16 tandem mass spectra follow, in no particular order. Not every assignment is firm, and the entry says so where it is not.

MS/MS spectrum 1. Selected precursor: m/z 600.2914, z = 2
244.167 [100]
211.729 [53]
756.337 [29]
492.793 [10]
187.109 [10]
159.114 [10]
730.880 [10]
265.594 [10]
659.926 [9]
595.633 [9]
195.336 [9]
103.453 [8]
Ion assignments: 756.337 [y8]; 187.109 [b2]; 159.114 [a2]
Potential peptides:
#1 VSGTVSSSSSSSK | tentative, 60%

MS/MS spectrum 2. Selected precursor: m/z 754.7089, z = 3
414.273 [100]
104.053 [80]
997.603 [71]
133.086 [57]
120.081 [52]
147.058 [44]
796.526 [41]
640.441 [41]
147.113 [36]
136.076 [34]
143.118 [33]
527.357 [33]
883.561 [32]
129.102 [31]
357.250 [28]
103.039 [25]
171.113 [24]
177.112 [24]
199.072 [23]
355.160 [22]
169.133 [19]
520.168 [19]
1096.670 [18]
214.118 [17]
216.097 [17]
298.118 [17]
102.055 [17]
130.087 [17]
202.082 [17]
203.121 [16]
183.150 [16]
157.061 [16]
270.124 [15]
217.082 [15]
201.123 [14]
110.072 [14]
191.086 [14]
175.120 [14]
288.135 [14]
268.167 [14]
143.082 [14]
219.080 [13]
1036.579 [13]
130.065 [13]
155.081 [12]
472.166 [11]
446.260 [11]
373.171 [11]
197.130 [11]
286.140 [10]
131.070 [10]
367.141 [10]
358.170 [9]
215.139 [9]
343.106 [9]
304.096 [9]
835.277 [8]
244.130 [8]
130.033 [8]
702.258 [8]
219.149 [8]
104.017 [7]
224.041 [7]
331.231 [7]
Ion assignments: 147.113 [y1]; 357.250 [y3]; 414.273 [y4]; 527.357 [y5]; 640.441 [y6]; 796.526 [y8]; 883.561 [y9]; 997.603 [y10]; 1096.670 [y11]; 835.277 [b6]; 129.102 [y1-H2O]; 130.087 [y1-NH3]; 298.118 [b2-H2O]; 472.166 [b3-H2O]; 702.258 [b5-H2O]; 102.055 [a1]; 288.135 [a2]; 143.118 [internal LG-CO]; 155.081 [internal GP]; 171.113 [internal LG]; 191.086 [internal SM-CO]; 199.072 [internal TD-H2O]; 201.123 [internal IS]; 202.082 [internal NS]; 214.118 [internal VN]; 217.082 [internal TD]; 219.080 [internal SM]; 244.130 [internal SGV]; 268.167 [internal LGP]; 304.096 [internal C[+71.0371]E]; 358.170 [internal VNSG]; 520.168 [internal C[+71.0371]ETD]; 104.053 [immonium M]
Potential peptides:
#1 EWC[+71.0371]ETDISMVNSGVILGPLK | good, 90%
Species: Bacillus subtilis

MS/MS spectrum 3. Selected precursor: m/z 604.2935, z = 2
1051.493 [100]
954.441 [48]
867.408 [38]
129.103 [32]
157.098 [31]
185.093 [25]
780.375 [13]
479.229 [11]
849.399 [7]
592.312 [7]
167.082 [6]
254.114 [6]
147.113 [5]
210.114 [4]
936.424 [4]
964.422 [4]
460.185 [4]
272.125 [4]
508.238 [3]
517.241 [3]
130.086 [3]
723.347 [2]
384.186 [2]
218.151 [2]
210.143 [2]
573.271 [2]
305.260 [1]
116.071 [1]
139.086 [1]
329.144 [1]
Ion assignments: 147.113 [y1]; 218.151 [y2]; 479.229 [y4]; 592.312 [y5]; 723.347 [y6]; 780.375 [y7]; 867.408 [y8]; 954.441 [y9]; 1051.493 [y10]; 157.098 [b2]; 130.086 [y1-NH3]; 849.399 [y8-H2O]; 936.424 [y9-H2O]; 517.241 [y10-H2O++]; 139.086 [b2-H2O]; 129.103 [a2]; 167.082 [internal PS-H2O]; 185.093 [internal PS]; 254.114 [internal PSS-H2O]; 272.125 [internal PSS]; 329.144 [internal PSSG]; 460.185 [internal PSSGM]; 573.271 [internal PSSGMI]
Potential peptides:
#1 GVPSSGMIC[+71.0371]SAK | good, 90%
Species: Bacillus subtilis

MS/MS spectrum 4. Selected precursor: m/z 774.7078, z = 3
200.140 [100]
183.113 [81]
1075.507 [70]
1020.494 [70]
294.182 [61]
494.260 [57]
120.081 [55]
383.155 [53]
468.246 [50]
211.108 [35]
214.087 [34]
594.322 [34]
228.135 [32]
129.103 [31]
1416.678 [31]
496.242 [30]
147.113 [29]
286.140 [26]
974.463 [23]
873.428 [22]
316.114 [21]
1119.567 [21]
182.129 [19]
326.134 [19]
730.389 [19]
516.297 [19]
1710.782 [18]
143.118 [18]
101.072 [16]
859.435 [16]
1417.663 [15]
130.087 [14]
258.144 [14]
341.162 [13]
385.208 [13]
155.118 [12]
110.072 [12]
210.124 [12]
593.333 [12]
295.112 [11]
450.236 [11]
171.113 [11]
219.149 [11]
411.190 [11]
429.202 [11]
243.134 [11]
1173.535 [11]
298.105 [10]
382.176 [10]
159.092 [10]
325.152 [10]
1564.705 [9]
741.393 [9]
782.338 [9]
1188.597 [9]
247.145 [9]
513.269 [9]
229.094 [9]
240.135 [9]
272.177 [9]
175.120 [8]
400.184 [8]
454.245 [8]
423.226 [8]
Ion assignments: 147.113 [y1]; 294.182 [y2]; 423.226 [y3]; 494.260 [y4]; 593.333 [y5]; 730.389 [y6]; 859.435 [y7]; 974.463 [y8]; 1075.507 [y9]; 1188.597 [y10]; 1416.678 [y13]; 1710.782 [y15]; 228.135 [b2]; 400.184 [b4]; 513.269 [b5]; 1020.494 [b10]; 129.103 [y1-H2O]; 130.087 [y1-NH3]; 210.124 [b2-H2O]; 211.108 [b2-NH3]; 325.152 [b3-H2O]; 326.134 [b3-NH3]; 382.176 [b4-H2O]; 383.155 [b4-NH3]; 496.242 [b5-NH3]; 594.322 [b6-H2O]; 741.393 [b7-H2O]; 101.072 [a1]; 200.140 [a2]; 143.118 [internal GI-CO]; 171.113 [internal GI]; 219.149 [internal VF-CO]; 229.094 [internal GGN]; 247.145 [internal VF]; 286.140 [internal DGI]; 295.112 [internal FM[+15.9949]]; 385.208 [internal VDGI]; 110.072 [immonium H]; 120.081 [immonium F]
Potential peptides:
#1 QVDGIVFM[+15.9949]GGNITDEHVAEFK | firm, 99%
Calculated monoisotopic mass: 2321.0998 Da
Error: +0.8 ppm
Explained intensity: 69%
Bonds covered: 16 of 20
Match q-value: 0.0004
Species: Bacillus subtilis

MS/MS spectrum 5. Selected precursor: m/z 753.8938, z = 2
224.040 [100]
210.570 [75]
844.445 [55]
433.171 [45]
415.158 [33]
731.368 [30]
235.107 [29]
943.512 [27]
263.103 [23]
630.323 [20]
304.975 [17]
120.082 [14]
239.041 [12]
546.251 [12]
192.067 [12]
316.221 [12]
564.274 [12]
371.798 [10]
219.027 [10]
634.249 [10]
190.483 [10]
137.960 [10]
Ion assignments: 630.323 [y7]; 731.368 [y8]; 844.445 [y9]; 943.512 [y10]; 263.103 [b2]; 564.274 [b5]; 433.171 [b4-H2O]; 546.251 [b5-H2O]; 235.107 [a2]; 120.082 [immonium F]
Potential peptides:
#1 DFSTIVITGPNTGGK | good, 90%
Calculated monoisotopic mass: 1505.7726 Da
Error: +0.3 ppm
Explained intensity: 46%
Bonds covered: 5 of 14
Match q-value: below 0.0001
Species: Bacillus subtilis

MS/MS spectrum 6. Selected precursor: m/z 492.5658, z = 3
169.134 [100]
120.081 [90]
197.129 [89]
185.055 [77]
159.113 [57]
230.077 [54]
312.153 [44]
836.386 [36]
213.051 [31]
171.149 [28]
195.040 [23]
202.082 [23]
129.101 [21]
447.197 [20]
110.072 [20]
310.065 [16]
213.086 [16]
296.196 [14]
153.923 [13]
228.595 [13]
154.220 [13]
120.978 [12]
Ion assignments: 213.086 [b2]; 120.081 [immonium F]
Potential peptides:
#1 [-17.0265]-QTPDAVALMFEDR | tentative, 60%

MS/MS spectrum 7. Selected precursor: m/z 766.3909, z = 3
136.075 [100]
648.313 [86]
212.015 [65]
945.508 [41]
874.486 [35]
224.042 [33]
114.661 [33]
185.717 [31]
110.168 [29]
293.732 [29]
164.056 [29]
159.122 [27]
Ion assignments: 648.313 [y8]; 874.486 [b8]; 945.508 [b9]; 136.075 [immonium Y]
Potential peptides:
#1 GFIRAETVAYEDLLAGGGMAGAK | tentative, 60%

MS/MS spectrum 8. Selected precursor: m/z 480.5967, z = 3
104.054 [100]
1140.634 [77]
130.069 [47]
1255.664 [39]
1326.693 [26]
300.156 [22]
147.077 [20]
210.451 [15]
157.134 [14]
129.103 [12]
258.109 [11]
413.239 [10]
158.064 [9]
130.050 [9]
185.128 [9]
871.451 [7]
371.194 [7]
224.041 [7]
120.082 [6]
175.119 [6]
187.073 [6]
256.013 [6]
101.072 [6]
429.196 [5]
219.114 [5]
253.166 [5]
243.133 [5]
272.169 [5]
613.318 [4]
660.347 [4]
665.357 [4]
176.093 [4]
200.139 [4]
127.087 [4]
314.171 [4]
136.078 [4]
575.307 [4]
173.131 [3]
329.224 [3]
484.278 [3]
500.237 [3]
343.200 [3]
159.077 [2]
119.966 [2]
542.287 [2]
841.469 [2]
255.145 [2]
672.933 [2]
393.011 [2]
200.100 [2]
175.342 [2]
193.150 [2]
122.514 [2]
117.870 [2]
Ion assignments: 175.119 [y1]; 272.169 [y2]; 660.347 [y5]; 871.451 [y7]; 1140.634 [y9]; 1255.664 [y10]; 1326.693 [y11]; 185.128 [b2]; 300.156 [b3]; 413.239 [b4]; 255.145 [y2-NH3]; 157.134 [a2]; 101.072 [immonium Q]; 136.078 [immonium Y]
Potential peptides:
#1 IADLRPNPYQPR | firm, 99%
Calculated monoisotopic mass: 1438.7681 Da
Error: +0.1 ppm
Explained intensity: 41%
Bonds covered: 8 of 11
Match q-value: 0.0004
Species: Bacillus subtilis

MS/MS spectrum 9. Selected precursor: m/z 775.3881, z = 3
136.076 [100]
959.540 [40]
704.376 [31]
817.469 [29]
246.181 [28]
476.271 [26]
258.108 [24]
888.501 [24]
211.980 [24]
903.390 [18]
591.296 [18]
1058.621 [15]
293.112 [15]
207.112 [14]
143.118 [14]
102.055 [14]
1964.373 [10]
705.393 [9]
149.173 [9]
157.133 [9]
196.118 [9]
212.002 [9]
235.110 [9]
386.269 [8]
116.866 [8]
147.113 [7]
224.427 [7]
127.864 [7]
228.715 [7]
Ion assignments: 147.113 [y1]; 246.181 [y2]; 476.271 [y4]; 591.296 [y5]; 704.376 [y6]; 817.469 [y7]; 888.501 [y8]; 959.540 [y9]; 1058.621 [y10]; 258.108 [b3]; 903.390 [b9]; 207.112 [internal AY-CO]; 235.110 [internal AY]; 293.112 [internal YE]; 102.055 [immonium E]; 136.076 [immonium Y]
Potential peptides:
#1 ADAMNMLGVAYEVAAILDTEVK | firm, 99%
Calculated monoisotopic mass: 2323.1440 Da
Error: -0.6 ppm
Explained intensity: 76%
Bonds covered: 11 of 21
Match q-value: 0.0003
Species: Bacillus subtilis

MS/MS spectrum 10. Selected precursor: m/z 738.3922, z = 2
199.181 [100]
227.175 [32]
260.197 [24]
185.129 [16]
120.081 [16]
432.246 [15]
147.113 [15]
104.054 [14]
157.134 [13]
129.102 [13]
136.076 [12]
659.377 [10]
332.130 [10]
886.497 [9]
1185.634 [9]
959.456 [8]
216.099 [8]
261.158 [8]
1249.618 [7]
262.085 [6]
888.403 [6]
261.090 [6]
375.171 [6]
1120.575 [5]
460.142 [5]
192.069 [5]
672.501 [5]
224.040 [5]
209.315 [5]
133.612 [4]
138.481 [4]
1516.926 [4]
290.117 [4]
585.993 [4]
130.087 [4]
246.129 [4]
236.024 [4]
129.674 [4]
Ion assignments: 147.113 [y1]; 260.197 [y2]; 432.246 [y4]; 659.377 [y6]; 886.497 [y8]; 1120.575 [y10]; 1249.618 [y11]; 227.175 [b2]; 129.102 [y1-H2O]; 130.087 [y1-NH3]; 199.181 [a2]; 262.085 [internal M[+15.9949]N]; 375.171 [internal M[+15.9949]NI]; 104.054 [immonium M]
Potential peptides:
#1 LIESM[+15.9949]NINIGDLK | firm, 99%
Calculated monoisotopic mass: 1474.7701 Da
Error: -0.2 ppm
Explained intensity: 61%
Bonds covered: 7 of 12
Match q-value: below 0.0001
Species: Bacillus subtilis

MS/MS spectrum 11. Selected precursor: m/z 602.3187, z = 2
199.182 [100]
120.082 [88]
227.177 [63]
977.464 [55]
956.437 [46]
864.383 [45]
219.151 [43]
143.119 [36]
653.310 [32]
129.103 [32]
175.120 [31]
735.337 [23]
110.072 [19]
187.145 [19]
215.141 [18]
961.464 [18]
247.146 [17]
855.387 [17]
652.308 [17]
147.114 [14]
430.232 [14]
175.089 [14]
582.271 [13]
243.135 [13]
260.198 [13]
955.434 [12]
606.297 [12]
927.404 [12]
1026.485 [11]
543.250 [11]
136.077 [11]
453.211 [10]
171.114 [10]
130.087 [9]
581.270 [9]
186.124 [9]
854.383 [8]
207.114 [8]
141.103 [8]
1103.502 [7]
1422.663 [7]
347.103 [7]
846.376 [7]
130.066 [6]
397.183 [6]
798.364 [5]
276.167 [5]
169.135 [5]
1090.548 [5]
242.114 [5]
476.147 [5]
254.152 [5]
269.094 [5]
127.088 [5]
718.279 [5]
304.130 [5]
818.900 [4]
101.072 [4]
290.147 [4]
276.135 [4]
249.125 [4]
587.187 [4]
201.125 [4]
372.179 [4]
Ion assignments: 147.114 [y1]; 260.198 [y2]; 606.297 [y5]; 735.337 [y6]; 864.383 [y7]; 977.464 [y8]; 1090.548 [y9]; 227.177 [b2]; 129.103 [y1-H2O]; 130.087 [y1-NH3]; 846.376 [y7-H2O]; 199.182 [a2]; 347.103 [internal GC[+71.0371]D]; 372.179 [internal IEE]; 476.147 [internal EGC[+71.0371]D]
Potential peptides:
#1 LLIEEGC[+71.0371]DIK | good, 90%
Species: Bacillus subtilis

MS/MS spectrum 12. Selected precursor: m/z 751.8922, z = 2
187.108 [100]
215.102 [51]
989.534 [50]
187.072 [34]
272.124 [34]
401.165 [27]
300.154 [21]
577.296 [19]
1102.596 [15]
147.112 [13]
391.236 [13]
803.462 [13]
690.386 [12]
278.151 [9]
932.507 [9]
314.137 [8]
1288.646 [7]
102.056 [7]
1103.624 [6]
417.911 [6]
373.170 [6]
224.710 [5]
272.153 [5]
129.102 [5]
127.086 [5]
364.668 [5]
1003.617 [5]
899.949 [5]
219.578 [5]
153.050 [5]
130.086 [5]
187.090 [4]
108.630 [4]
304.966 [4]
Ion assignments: 147.112 [y1]; 278.151 [y2]; 391.236 [y3]; 577.296 [y5]; 690.386 [y6]; 803.462 [y7]; 932.507 [y8]; 989.534 [y9]; 1102.596 [y10]; 215.102 [b2]; 272.124 [b3]; 401.165 [b4]; 129.102 [y1-H2O]; 130.086 [y1-NH3]; 187.108 [a2]; 373.170 [a4]; 187.072 [internal GE]; 300.154 [internal GEI]; 102.056 [immonium E]
Potential peptides:
#1 DVGEIGEILGELMK | firm, 99%
Calculated monoisotopic mass: 1501.7698 Da
Error: +0.0 ppm
Explained intensity: 85%
Bonds covered: 11 of 13
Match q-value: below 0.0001
Species: Bacillus subtilis

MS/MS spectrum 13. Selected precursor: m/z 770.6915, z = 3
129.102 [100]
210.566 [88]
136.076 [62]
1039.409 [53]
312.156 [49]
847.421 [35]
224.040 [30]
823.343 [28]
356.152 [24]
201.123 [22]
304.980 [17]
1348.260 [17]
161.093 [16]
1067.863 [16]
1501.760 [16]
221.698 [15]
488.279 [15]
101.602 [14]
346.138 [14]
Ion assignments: 823.343 [y6]; 1039.409 [y8]; 201.123 [b2]; 847.421 [b7]; 129.102 [y1-H2O]; 312.156 [internal PVD]; 136.076 [immonium Y]
Potential peptides:
#1 ISKPEEYPVDLSEDC[+71.0371]WSNK | tentative, 60%

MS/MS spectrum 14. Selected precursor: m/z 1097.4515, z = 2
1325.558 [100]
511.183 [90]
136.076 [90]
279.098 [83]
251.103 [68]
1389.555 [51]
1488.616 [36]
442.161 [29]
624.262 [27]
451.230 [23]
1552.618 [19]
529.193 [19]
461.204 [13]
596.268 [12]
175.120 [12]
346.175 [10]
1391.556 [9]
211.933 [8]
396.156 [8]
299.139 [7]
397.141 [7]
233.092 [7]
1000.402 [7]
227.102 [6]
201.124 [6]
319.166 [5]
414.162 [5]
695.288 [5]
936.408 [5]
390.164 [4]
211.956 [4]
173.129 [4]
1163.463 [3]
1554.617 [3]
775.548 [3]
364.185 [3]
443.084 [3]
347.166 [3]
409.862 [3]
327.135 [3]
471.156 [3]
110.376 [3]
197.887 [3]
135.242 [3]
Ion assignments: 175.120 [y1]; 451.230 [y3]; 695.288 [y5]; 1000.402 [y8]; 1163.463 [y9]; 1389.555 [y11]; 1552.618 [y12]; 279.098 [b2]; 442.161 [b3]; 529.193 [b4]; 936.408 [y8-CH4SO]; 1325.558 [y11-CH4SO]; 1488.616 [y12-CH4SO]; 511.183 [b4-H2O]; 624.262 [b5-H2O]; 251.103 [a2]; 414.162 [a3]; 173.129 [internal SI-CO]; 201.124 [internal SI]; 227.102 [internal PE]; 299.139 [internal YY-CO]; 327.135 [internal YY]; 346.175 [internal YSI-H2O]; 364.185 [internal YSI]; 390.164 [internal YPE]; 136.076 [immonium Y]
Potential peptides:
#1 DYYSIYPEYGTM[+15.9949]EDFER | firm, 99%
Calculated monoisotopic mass: 2192.8885 Da
Error: -0.0 ppm
Explained intensity: 88%
Bonds covered: 10 of 16
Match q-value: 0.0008
Species: Bacillus subtilis

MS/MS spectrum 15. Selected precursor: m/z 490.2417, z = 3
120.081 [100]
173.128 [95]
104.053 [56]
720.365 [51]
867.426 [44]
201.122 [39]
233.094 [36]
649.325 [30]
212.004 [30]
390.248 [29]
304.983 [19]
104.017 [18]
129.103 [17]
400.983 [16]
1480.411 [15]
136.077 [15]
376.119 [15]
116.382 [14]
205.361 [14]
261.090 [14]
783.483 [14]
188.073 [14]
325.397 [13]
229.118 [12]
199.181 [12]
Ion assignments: 390.248 [y3]; 649.325 [y6]; 720.365 [y7]; 867.426 [y8]; 261.090 [b2]; 376.119 [b3]; 129.103 [y1-H2O]; 233.094 [a2]; 201.122 [internal DI-CO]; 229.118 [internal DI]; 104.053 [immonium M]; 120.081 [immonium F]
Potential peptides:
#1 MEDIIFAGSDSRK | firm, 99%
Calculated monoisotopic mass: 1467.7028 Da
Error: +0.3 ppm
Explained intensity: 60%
Bonds covered: 6 of 12
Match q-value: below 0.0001
Species: Bacillus subtilis

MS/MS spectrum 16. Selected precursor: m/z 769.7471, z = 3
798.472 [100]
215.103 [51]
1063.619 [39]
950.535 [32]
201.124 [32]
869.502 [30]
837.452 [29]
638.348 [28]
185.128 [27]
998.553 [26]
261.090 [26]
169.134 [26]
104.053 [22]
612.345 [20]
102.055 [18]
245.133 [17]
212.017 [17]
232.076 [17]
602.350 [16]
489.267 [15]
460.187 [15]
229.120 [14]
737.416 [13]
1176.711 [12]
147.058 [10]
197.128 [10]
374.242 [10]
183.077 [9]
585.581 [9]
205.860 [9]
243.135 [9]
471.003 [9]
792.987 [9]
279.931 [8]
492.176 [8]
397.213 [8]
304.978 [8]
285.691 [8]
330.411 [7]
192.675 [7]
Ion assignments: 374.242 [y3]; 489.267 [y4]; 245.133 [y4++]; 602.350 [y5]; 798.472 [y7]; 869.502 [y8]; 998.553 [y9]; 185.128 [b2]; 638.348 [b7]; 737.416 [b8]; 460.187 [internal GC[+71.0371]ID]; 102.055 [immonium E]
Potential peptides:
#1 IAVGPEAVGC[+71.0371]IDIEAPVIDNLK | good, 90%
Species: Bacillus subtilis

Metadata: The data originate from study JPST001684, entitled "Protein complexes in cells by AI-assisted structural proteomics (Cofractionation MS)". Taxonomy: Bacillus subtilis subsp. subtilis str. 168. Protein cleavage by trypsin. Acquisition instrument: Q Exactive.